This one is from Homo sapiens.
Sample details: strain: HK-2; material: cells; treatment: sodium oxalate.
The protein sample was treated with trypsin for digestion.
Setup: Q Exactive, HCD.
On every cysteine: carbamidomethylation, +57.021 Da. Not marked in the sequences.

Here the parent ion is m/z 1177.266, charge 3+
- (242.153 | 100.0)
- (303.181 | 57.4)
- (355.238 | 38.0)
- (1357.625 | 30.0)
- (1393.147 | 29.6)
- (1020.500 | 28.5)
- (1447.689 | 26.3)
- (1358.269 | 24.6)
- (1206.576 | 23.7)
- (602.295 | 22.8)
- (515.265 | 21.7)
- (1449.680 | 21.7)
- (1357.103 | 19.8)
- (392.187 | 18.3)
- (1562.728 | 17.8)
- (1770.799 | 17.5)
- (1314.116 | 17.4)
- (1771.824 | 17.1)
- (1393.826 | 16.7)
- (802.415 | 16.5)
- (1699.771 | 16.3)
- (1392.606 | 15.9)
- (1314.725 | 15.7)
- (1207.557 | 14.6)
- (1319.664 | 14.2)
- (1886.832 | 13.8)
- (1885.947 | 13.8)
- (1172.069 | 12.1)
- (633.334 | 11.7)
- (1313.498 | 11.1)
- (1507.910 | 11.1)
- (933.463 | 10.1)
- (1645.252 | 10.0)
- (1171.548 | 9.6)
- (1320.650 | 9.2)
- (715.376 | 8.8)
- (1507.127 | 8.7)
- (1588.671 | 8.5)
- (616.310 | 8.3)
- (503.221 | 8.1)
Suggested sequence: LQLYDLASGNLLETIDAHDGALWSMSLSPDQR
Confidence: near certain, 99%
Bond coverage: 17 of 31
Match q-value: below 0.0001
Measured neutral mass: 3528.776 Da
Peak annotations: 242.153 is b2 | 303.181 is y2 | 355.238 is b3 | 392.187 is internal-LYD | 515.265 is y4 | 602.295 is y5 | 616.310 is b5-NH3 | 633.334 is b5 | 715.376 is y6 | 802.415 is y7 | 933.463 is y8 | 1020.500 is y9 | 1171.548 is y21^2 | 1206.576 is y10 | 1319.664 is y11 | 1447.689 is y13 | 1562.728 is y14 | 1699.771 is y15 | 1770.799 is y16